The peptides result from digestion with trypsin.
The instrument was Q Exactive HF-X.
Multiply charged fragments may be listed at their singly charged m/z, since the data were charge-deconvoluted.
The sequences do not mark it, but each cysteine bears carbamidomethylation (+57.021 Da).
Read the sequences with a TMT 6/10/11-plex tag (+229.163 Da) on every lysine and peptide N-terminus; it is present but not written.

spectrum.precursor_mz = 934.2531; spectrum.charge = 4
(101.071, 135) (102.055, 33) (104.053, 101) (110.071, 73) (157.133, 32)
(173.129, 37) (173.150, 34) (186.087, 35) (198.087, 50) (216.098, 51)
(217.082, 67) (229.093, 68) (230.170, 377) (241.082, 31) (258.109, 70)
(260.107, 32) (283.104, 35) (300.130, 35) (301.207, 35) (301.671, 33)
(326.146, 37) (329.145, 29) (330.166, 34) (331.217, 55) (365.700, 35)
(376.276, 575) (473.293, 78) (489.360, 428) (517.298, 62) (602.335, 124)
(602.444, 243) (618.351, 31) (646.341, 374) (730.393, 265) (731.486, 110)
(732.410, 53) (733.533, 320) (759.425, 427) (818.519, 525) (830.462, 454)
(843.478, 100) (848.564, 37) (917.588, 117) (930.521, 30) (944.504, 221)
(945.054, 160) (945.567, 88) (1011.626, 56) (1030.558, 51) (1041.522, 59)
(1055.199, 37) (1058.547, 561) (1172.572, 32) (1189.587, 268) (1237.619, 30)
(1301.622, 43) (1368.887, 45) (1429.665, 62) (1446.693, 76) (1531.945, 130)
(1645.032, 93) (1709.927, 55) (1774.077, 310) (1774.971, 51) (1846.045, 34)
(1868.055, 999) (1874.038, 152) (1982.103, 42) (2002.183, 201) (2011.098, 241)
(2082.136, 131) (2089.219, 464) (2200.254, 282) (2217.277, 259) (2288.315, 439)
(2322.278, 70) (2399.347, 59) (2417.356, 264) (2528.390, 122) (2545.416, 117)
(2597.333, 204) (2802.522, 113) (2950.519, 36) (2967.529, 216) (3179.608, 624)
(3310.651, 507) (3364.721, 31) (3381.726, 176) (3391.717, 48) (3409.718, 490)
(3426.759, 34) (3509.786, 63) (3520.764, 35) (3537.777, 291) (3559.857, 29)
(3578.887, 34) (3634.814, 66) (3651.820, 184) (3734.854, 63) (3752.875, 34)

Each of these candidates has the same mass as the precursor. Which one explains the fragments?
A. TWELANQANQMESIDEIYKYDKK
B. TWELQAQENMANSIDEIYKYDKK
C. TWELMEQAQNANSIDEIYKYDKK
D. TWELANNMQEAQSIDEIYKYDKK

Best fit: D

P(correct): 99%
Annotated peaks: 101.071 is immonium Q; 102.055 is immonium E; 104.053 is immonium M; 186.087 is internal AN; 198.087 is internal QS-H2O; 216.098 is internal QS; 229.093 is internal NN; 230.170 is cleaved tag; 258.109 is internal QE; 260.107 is internal MQ; 300.130 is internal ANN; 329.145 is internal QEA; 331.217 is b1; 376.276 is y1; 473.293 is internal DK; 517.298 is b2; 618.351 is a3; 646.341 is b3; 733.533 is y2; 759.425 is b4; 830.462 is b5; 848.564 is y3; 944.504 is b6; 945.054 is y9++; 1011.626 is y4; 1030.558 is a7; 1041.522 is b7-NH3; 1058.547 is b7; 1172.572 is b8-NH3; 1189.587 is b8; 1368.887 is y5; 1429.665 is b10-NH3; 1446.693 is b10; 1531.945 is y6; 1645.032 is y7; 1774.077 is y8; 2002.183 is y10; 2089.219 is y11; 2200.254 is y12-NH3; 2217.277 is y12; 2288.315 is y13; 2399.347 is y14-H2O; 2417.356 is y14; 2528.390 is y15-NH3; 2545.416 is y15